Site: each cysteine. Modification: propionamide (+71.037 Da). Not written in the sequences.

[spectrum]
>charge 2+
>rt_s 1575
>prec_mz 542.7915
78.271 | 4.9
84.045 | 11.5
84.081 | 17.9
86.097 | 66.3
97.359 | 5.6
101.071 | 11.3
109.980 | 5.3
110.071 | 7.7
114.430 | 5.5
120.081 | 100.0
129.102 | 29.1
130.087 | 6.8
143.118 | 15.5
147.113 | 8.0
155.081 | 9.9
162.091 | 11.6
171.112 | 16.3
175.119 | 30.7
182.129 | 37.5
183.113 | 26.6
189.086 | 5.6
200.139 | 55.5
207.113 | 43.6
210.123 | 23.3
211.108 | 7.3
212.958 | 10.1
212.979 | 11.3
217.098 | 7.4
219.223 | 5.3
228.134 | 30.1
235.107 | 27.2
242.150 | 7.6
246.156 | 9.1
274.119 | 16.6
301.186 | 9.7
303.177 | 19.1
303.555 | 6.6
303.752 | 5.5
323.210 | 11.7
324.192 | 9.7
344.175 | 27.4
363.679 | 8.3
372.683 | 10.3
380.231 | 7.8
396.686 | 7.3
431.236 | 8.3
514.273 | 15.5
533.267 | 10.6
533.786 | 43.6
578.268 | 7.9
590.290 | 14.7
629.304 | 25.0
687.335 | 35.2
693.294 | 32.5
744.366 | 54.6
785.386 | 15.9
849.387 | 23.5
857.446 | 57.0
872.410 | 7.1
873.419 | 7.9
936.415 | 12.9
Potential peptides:
- QVLGPGTEQR - firm
PTMs: none | Molecular formula: C45H77N15O16 | Error: +1.1 ppm | Intensity explained: 50% | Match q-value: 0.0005 | Source protein: Alanine--tRNA ligase (AARS2, A0AAA9SW81) | Protein positions: 647-656 | Species: Bos taurus | Observed mass: 1083.568 Da
Ion assignments: immonium E-H2O 84.045, immonium L/I 86.097, a1+ 101.071, internal LG-CO 143.118, internal GP 155.081, internal LG 171.112, y1+ 175.119, a2+ 200.139, b2-H2O+ 210.123, b2-NH3+ 211.108, b2+ 228.134, y2+ 303.177, b3-H2O+ 323.210, b3-NH3+ 324.192, y6++ 344.175, y7-H2O++ 363.679, y7++ 372.683, b4-H2O+ 380.231, y4+ 533.267, precursor-H2O++ 533.786, y5+ 590.290, y6+ 687.335, y7+ 744.366, y8+ 857.446
Looks chimeric with: FSGVDM(ox)NAAR [z=2] - b2+ 235.107, y2+ 246.156, y4+ 431.236, y5+ 578.268, y6+ 693.294, y8+ 849.387, y9+ 936.415

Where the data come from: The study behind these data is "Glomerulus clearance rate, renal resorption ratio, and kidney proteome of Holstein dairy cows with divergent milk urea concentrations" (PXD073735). The biological material was derived from Bos taurus. Sample conditions: strain: German Holstein; material: kidney cortex and medulla; medium: total mixed ration, 15% crude protein. The peptides result from digestion with trypsin. Acquisition was done on Q Exactive HF.